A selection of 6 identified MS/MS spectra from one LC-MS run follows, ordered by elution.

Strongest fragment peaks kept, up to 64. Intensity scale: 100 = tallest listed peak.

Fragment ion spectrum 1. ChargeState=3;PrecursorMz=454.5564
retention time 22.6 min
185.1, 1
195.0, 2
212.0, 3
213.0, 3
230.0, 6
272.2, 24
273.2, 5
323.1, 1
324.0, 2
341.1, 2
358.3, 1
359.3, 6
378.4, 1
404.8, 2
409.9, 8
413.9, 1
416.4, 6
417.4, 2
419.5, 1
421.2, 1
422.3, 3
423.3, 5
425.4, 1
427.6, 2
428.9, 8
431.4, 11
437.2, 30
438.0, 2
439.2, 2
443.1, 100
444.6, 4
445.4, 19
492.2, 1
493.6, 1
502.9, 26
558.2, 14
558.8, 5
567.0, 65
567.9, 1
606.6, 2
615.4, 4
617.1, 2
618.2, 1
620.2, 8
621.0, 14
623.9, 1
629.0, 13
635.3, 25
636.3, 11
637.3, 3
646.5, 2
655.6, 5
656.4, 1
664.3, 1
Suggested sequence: DNQDATAEELKK
Conf.: 0.99
Calculated monoisotopic mass: 1360.6470 Da
Peak assignments: 567.0 is y10(2+), 502.9 is y9(2+), 445.4 is y8(2+), 558.2 is y10-H2O(2+) or y10-NH3(2+), 409.9 is y7(2+), 230.0 is b2, 423.3 is b8(2+), 213.0 is b2-NH3, 212.0 is b2-H2O, 646.5 is y5

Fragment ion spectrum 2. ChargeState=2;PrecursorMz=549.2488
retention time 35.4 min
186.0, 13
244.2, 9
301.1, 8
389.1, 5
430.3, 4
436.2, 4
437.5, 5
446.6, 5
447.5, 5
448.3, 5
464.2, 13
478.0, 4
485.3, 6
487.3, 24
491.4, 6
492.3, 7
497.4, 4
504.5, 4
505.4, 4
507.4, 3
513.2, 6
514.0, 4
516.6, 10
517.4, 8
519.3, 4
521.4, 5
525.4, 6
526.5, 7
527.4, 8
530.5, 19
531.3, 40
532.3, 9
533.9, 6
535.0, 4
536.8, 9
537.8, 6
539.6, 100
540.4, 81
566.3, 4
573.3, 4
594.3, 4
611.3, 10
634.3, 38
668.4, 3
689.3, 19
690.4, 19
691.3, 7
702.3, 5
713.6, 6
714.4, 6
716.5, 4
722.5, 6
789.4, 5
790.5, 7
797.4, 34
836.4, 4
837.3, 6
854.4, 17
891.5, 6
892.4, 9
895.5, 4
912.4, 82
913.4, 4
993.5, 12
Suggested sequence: NADYFGGEPK
Conf.: 0.99
Calculated monoisotopic mass: 1096.4825 Da
Peak assignments: 912.4 is y8, 540.4 is parent-H2O(2+), 634.3 is y6, 797.4 is y7, 487.3 is y5, 854.4 is b8, 464.2 is b4, 186.0 is b2, 611.3 is b5, 244.2 is y2, 301.1 is b3, 837.3 is b8-NH3, 913.4 is y8 iso1, 594.3 is b5-NH3, 430.3 is y4, 895.5 is y8-NH3, 436.2 is a4

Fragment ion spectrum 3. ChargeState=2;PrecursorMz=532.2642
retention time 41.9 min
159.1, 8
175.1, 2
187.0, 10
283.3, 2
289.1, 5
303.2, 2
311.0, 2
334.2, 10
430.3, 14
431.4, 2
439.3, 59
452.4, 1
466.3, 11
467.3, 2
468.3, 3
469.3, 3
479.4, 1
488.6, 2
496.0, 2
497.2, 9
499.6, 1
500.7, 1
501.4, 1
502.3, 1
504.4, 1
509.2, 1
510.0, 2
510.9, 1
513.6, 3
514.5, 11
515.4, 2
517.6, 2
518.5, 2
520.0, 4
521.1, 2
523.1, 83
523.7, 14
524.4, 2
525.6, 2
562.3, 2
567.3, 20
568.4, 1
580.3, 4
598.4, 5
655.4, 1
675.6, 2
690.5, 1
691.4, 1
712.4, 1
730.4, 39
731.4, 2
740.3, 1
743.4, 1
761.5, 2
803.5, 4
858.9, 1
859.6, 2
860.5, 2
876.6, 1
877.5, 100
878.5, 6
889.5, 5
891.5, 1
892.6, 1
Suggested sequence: SVFYTYQR
Conf.: 0.99
Calculated monoisotopic mass: 1062.5134 Da
Peak assignments: 877.5 is y6, 523.1 is parent-H2O(2+), 439.3 is y6(2+), 730.4 is y5, 567.3 is y4, 430.3 is y6-H2O(2+), 466.3 is y3, 187.0 is b2, 334.2 is b3, 497.2 is b4, 159.1 is a2, 878.5 is y6 iso1, 889.5 is b7, 598.4 is b5, 580.3 is b5-H2O, 469.3 is a4, 303.2 is y2, 731.4 is y5 iso1, 467.3 is y3 iso1, 568.4 is y4 iso1

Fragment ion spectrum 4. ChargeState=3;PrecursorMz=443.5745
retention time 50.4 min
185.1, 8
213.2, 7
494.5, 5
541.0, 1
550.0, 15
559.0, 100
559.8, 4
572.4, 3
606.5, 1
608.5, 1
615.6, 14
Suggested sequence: VIETYYGKLDK
Conf.: 0.99
Calculated monoisotopic mass: 1327.7024 Da
Peak assignments: 559.0 is y9(2+), 550.0 is y9-H2O(2+), 615.6 is y10(2+), 185.1 is a2, 213.2 is b2, 494.5 is y8(2+)

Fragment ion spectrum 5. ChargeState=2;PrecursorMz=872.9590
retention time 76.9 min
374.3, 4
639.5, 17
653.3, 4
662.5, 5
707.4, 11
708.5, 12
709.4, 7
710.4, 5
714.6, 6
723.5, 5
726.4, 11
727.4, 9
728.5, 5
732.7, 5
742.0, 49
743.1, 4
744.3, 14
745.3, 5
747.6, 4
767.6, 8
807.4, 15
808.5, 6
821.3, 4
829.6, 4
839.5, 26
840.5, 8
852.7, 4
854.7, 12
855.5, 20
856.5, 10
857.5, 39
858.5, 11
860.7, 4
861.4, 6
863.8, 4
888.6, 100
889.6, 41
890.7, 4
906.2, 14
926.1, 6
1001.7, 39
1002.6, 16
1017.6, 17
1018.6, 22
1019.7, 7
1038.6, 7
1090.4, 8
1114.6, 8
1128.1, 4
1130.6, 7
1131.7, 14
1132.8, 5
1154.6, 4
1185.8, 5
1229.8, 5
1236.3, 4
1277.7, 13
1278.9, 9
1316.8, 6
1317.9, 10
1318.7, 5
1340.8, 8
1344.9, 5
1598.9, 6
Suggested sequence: GETLDDILPEAFAVVR
Conf.: 0.90
Calculated monoisotopic mass: 1743.9043 Da
Peak assignments: 888.6 is y8, 889.6 is y8 iso1, 857.5 is b8, 1001.7 is y9, 839.5 is b8-H2O, 1002.6 is y9 iso1, 744.3 is b7, 858.5 is b8 iso1, 726.4 is b7-H2O, 840.5 is b8-H2O iso1, 1114.6 is y10, 1229.8 is y11, 745.3 is b7 iso1, 662.5 is y6, 1344.9 is y12, 1154.6 is b11

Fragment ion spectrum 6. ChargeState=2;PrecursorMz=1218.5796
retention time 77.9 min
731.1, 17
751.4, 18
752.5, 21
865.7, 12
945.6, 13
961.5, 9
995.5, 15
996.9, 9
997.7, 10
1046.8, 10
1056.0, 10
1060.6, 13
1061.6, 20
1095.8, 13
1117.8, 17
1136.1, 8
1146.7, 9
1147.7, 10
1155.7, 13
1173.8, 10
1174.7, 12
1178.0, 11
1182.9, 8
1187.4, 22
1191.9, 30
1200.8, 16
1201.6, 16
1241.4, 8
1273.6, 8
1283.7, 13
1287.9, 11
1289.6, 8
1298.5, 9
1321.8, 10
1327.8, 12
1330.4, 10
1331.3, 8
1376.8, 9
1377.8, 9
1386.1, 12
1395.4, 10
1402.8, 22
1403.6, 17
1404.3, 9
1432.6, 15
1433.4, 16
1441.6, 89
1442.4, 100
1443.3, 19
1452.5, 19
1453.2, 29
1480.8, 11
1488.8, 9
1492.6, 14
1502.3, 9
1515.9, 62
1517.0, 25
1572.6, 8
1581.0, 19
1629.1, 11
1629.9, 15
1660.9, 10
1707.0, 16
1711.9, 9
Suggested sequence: TTEFAEELLNDLDTLDGWPEK
Conf.: 0.90
Calculated monoisotopic mass: 2435.1380 Da
Peak assignments: 1515.9 is y13, 1517.0 is y13 iso1, 1402.8 is y12, 1117.8 is y19(2+), 1403.6 is y12 iso1, 945.6 is y8, 1060.6 is y9, 1629.1 is y14, 1173.8 is y10, 1377.8 is b12 iso1, 1376.8 is b12

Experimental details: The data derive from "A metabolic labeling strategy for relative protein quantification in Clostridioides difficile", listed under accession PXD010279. Taxon: Clostridioides difficile 630. The sample: strain: 630Δerm; material: cells; extract: cytosolic protein fraction; medium: brain heart infusion (BHI) complex medium; time: late exponential phase; internal standard: 15N-labelled cells grown on 15N-CDCM. Peptides were generated by digestion with trypsin. Instrument: LTQ Orbitrap Velos (fragmentation by CID). Fragments were measured at unit resolution, so match them within 0.5 m/z.